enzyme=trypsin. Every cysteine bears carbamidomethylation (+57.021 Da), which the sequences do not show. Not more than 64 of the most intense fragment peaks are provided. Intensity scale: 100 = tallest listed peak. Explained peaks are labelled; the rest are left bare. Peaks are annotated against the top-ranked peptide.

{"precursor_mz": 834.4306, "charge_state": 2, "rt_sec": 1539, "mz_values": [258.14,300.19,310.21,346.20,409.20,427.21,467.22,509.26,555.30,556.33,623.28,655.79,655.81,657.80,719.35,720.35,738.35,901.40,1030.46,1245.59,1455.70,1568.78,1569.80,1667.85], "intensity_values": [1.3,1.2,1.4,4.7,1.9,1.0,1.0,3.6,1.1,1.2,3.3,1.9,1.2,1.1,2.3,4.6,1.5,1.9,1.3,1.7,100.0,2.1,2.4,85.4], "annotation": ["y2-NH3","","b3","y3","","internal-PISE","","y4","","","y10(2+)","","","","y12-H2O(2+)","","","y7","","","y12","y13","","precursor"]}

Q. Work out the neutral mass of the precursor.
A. The value is 1666.847 Da, the product of (m/z − 1.00728) and 2.

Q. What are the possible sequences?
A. VIPISEKYNDYAQK (0.99)

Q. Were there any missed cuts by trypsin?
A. Missed sites: 1, after K7.